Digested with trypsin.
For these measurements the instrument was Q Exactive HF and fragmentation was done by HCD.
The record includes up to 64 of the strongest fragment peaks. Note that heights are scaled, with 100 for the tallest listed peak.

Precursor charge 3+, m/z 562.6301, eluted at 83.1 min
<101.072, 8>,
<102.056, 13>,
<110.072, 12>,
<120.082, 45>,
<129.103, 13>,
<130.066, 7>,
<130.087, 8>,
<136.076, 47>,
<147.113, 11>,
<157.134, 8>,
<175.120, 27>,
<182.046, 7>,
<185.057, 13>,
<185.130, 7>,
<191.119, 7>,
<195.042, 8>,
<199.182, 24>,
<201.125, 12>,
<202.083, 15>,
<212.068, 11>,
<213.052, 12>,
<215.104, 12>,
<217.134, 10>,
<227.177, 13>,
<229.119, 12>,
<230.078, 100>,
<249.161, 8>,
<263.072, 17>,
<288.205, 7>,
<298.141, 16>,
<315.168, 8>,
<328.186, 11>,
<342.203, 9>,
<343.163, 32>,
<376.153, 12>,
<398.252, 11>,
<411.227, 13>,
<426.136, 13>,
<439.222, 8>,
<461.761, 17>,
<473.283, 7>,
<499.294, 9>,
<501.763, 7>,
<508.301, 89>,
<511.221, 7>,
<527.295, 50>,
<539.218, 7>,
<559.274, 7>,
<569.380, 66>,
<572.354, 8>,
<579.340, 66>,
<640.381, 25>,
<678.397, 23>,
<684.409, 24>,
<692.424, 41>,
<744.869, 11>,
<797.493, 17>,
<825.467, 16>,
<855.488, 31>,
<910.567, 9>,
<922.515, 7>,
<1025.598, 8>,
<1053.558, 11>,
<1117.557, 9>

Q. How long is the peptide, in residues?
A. Its length is 14 residues.

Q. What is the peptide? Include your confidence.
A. {"DNLLLDM(+15.99)YLAPHVR": 0.99}

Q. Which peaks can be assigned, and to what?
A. immonium H 110.072 | immonium Y 136.076 | internal-LA-CO 157.134 | y1 175.120 | internal-LA 185.130 | internal-LL-CO 199.182 | internal-LD-CO 201.125 | a2 202.083 | b2-H2O 212.068 | b2-NH3 213.052 | internal-LL 227.177 | internal-LD 229.119 | b2 230.078 | internal-DM(+15.99) 263.072 | a3 315.168 | internal-LLD 342.203 | b3 343.163 | internal-LDM(+15.99) 376.153 | internal-DM(+15.99)Y 426.136 | b4-NH3 439.222 | y8^2 501.763 | y4 508.301 | internal-LDM(+15.99)Y 539.218 | y9^2 559.274 | y5 579.340 | y6 692.424 | y7 855.488 | y9-CH4SO 1053.558 | y9 1117.557
Apparently also in the isolation window: VDILDPALLR (2+), giving b2 215.104 | y2 288.205 | b3 328.186 | y5 569.380 | y6 684.409 | y7 797.493 | y9 1025.598